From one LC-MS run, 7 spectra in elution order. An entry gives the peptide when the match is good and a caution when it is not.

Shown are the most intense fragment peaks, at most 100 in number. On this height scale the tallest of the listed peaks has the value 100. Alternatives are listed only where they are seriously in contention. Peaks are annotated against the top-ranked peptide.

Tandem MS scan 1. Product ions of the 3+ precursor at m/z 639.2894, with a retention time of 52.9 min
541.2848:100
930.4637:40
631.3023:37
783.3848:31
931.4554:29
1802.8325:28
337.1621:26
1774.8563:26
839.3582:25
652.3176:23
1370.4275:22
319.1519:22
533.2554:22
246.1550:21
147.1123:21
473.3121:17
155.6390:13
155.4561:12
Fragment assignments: 246.1550 -> y2; 319.1519 -> b3-H2O; 337.1621 -> b3; 541.2848 -> y5; 652.3176 -> y6-NH3; 783.3848 -> y7; 839.3582 -> b7; 930.4637 -> y8
First choice: AQHPEFEM[+15.9949]FNQGTHAR
Probability correct: 0.90
Mass error: +1.7 ppm; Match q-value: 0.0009

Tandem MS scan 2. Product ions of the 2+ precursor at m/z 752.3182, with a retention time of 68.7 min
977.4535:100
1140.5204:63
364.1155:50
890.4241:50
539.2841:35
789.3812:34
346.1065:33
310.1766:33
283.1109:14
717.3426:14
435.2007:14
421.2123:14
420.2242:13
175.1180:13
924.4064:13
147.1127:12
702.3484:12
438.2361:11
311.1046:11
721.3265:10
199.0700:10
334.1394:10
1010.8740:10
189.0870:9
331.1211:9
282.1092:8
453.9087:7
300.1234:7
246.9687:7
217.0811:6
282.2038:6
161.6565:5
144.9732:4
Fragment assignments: 147.1127 -> y1; 189.0870 -> a2; 199.0700 -> b2-H2O; 217.0811 -> b2; 283.1109 -> int M[+15.9949]Y-CO; 310.1766 -> y2; 311.1046 -> int M[+15.9949]Y; 346.1065 -> b3-H2O; 364.1155 -> b3; 420.2242 -> y3-H2O; 421.2123 -> y3-NH3; 438.2361 -> y3; 539.2841 -> y4; 702.3484 -> y5; 789.3812 -> y6; 890.4241 -> y7; 977.4535 -> y8; 1140.5204 -> y9
First choice: DTM[+15.9949]YSTSYTQYK
Probability correct: 0.99
Mass error: -1.1 ppm; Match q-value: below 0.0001; Species: Bdellovibrio bacteriovorus

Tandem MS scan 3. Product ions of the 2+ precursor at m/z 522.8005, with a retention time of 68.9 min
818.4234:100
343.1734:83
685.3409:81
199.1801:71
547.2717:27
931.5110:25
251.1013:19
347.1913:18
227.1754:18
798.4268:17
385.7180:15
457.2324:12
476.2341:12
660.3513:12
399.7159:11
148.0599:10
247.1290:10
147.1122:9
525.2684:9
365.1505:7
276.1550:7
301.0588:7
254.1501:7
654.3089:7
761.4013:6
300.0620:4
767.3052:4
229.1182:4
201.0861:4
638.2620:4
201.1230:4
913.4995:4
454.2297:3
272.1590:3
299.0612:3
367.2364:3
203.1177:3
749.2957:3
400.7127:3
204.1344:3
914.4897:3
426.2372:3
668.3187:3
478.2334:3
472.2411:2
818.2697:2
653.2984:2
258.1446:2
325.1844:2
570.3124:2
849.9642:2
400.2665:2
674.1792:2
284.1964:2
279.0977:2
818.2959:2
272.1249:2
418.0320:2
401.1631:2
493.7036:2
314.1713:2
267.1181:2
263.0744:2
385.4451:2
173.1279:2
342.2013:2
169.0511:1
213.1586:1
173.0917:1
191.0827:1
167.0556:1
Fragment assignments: 147.1122 -> y1; 173.0917 -> int AE-CO; 199.1801 -> a2; 201.0861 -> int AE; 227.1754 -> b2; 254.1501 -> int LGT-H2O; 258.1446 -> y2-H2O; 272.1249 -> int AEA; 272.1590 -> int LGT; 276.1550 -> y2; 284.1964 -> b3; 314.1713 -> int IAE; 347.1913 -> y3; 367.2364 -> b4-H2O; 400.7127 -> y8-H2O 2+; 401.1631 -> int AEAE; 476.2341 -> y4; 547.2717 -> y5; 660.3513 -> y6; 761.4013 -> y7; 818.4234 -> y8; 913.4995 -> y9-H2O; 914.4897 -> y9-NH3; 931.5110 -> y9
First choice: ILGTIAEAEK
Probability correct: 0.99
Mass error: +0.2 ppm; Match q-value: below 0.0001; Species: Bdellovibrio bacteriovorus
Probably co-isolated: RYHLDIVE, 2+, precursor 522.78. Ions: 148.0599 -> y1; 247.1290 -> y2; 457.2324 -> b3; 570.3124 -> b4; 685.3409 -> b5; 798.4268 -> b6

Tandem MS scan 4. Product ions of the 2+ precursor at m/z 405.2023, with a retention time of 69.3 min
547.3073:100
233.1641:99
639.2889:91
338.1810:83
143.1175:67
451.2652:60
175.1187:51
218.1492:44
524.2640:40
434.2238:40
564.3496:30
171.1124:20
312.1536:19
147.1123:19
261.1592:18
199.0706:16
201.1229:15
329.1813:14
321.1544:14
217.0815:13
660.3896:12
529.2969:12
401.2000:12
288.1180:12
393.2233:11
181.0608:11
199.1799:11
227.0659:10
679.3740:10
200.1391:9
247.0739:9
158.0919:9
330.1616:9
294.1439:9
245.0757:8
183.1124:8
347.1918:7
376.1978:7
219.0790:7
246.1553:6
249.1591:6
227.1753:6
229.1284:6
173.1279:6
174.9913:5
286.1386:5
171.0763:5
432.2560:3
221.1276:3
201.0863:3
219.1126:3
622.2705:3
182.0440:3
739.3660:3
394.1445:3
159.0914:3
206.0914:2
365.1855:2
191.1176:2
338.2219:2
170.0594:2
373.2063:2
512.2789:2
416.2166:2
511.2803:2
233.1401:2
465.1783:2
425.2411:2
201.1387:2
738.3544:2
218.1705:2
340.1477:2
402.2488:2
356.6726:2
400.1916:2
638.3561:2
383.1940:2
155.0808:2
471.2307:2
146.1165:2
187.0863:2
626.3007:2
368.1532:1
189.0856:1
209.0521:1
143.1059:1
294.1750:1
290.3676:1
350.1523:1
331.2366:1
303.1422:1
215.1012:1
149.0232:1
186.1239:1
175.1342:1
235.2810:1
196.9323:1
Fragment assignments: 143.1175 -> a2; 158.0919 -> y1-NH3; 171.1124 -> b2; 175.1187 -> y1; 229.1284 -> y2-NH3; 246.1553 -> y2; 286.1386 -> b3; 350.1523 -> int MFA; 376.1978 -> y3-NH3; 393.2233 -> y3; 394.1445 -> int DMF; 465.1783 -> int DMFA; 524.2640 -> y4; 639.2889 -> y5; 738.3544 -> y6
First choice: AVDMFAR
Probability correct: 0.99
Mass error: -0.1 ppm; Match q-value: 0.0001; Species: Bdellovibrio bacteriovorus

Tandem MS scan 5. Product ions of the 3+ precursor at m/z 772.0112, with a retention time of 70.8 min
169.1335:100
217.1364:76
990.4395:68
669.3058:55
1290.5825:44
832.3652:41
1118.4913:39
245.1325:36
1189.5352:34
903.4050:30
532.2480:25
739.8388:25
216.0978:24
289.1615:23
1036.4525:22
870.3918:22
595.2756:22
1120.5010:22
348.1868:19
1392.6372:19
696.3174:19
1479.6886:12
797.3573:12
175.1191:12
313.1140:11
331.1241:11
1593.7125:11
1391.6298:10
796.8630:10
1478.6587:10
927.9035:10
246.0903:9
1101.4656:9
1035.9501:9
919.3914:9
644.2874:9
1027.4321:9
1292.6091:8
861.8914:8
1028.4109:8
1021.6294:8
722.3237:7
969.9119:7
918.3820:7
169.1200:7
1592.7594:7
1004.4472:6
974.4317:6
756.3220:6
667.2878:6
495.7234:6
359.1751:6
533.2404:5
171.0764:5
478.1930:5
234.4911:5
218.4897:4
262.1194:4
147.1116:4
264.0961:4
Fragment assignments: 175.1191 -> y1; 216.0978 -> int NT; 217.1364 -> a2; 245.1325 -> b2; 246.0903 -> int MN; 262.1194 -> int FN; 289.1615 -> y2; 313.1140 -> int NTD-H2O; 331.1241 -> int NTD; 359.1751 -> b3; 478.1930 -> int NTDF; 495.7234 -> y8 2+; 532.2480 -> y4; 595.2756 -> y10 2+; 669.3058 -> y5; 696.3174 -> y12 2+; 722.3237 -> b6; 739.8388 -> y13 2+; 796.8630 -> y14 2+; 832.3652 -> y6; 870.3918 -> y15 2+; 903.4050 -> y7; 919.3914 -> y16-NH3 2+; 927.9035 -> y16 2+; 969.9119 -> y17-NH3 2+; 990.4395 -> y8; 1101.4656 -> y9-NH3; 1118.4913 -> y9; 1189.5352 -> y10; 1290.5825 -> y11; 1391.6298 -> y12; 1478.6587 -> y13
First choice: LMNTDFNSTTAQSAYHNENR
Probability correct: 0.99
Mass error: +1.6 ppm; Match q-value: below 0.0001; Species: Bdellovibrio bacteriovorus

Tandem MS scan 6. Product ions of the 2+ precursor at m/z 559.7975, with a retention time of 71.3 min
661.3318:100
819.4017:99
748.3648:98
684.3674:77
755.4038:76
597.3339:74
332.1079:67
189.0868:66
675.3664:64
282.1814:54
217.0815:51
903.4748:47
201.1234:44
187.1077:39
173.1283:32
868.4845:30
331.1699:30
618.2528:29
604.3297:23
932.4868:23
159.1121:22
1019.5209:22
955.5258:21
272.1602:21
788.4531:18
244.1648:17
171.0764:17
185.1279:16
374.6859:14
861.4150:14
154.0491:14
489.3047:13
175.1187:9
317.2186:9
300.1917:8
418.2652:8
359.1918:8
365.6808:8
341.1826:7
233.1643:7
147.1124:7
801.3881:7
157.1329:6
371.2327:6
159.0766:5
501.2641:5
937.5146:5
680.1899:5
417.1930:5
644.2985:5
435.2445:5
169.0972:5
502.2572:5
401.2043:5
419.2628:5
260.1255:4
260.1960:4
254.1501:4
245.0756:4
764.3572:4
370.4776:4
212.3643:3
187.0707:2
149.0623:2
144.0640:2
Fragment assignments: 157.1329 -> int LA-CO; 159.0766 -> int AS; 159.1121 -> a2; 169.0972 -> b2-H2O; 173.1283 -> int SL-CO; 175.1187 -> y1; 185.1279 -> int LA; 187.1077 -> b2; 201.1234 -> int SL; 254.1501 -> int SLA-H2O; 272.1602 -> int SLA; 282.1814 -> b3-H2O; 300.1917 -> b3; 331.1699 -> y5 2+; 359.1918 -> int SLAS; 365.6808 -> y6-H2O 2+; 371.2327 -> b4; 374.6859 -> y6 2+; 401.2043 -> y7-H2O 2+; 597.3339 -> y5-CH4SO; 661.3318 -> y5; 684.3674 -> y6-CH4SO; 748.3648 -> y6; 755.4038 -> y7-CH4SO; 801.3881 -> y7-H2O; 819.4017 -> y7; 868.4845 -> y8-CH4SO; 932.4868 -> y8; 955.5258 -> y9-CH4SO; 1019.5209 -> y9
First choice: VSLASPEM[+15.9949]IR
Probability correct: 0.99
Mass error: +0.3 ppm; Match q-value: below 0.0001; Species: Bdellovibrio bacteriovorus

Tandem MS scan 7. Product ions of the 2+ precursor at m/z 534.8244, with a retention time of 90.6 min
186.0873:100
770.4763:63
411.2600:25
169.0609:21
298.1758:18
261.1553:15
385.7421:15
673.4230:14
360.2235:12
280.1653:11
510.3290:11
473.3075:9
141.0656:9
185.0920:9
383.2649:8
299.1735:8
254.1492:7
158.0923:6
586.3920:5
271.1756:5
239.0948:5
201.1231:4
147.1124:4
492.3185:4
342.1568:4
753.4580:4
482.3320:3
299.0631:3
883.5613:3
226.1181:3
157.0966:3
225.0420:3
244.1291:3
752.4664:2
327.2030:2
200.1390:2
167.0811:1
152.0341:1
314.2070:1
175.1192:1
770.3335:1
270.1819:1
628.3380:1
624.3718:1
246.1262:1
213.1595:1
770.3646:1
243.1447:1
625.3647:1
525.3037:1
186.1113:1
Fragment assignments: 147.1124 -> y1; 157.0966 -> int PS-CO; 158.0923 -> a2; 167.0811 -> int PS-H2O; 169.0609 -> b2-NH3; 185.0920 -> int PS; 186.0873 -> b2; 201.1231 -> int SI; 213.1595 -> int LV; 243.1447 -> y2-H2O; 244.1291 -> y2-NH3; 261.1553 -> y2; 271.1756 -> a3; 280.1653 -> int IPS-H2O; 298.1758 -> int IPS; 299.1735 -> b3; 314.2070 -> int SIL; 327.2030 -> int LVN; 360.2235 -> y3; 385.7421 -> y7 2+; 411.2600 -> int IPSI; 473.3075 -> y4; 510.3290 -> int PSILV; 586.3920 -> y5; 624.3718 -> int PSILVN; 673.4230 -> y6; 752.4664 -> y7-H2O; 770.4763 -> y7; 883.5613 -> y8
First choice: ANIPSILVNK
Probability correct: 0.70
Other contenders: ANIPSIIVNK - 0.25
The sequence fits with Ile and with Leu.

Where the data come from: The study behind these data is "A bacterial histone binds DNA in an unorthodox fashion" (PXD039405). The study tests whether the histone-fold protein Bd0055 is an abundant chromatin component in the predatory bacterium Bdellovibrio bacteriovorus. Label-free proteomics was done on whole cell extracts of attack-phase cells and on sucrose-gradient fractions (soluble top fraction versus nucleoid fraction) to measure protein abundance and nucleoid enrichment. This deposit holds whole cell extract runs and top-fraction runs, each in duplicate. Experimental condition: organism: Bdellovibrio bacteriovorus; material: cells; extract: whole cell extract; method: Q Exactive, HCD, 120 min gradient. Cleaved with trypsin. Fragment ions were generated by HCD.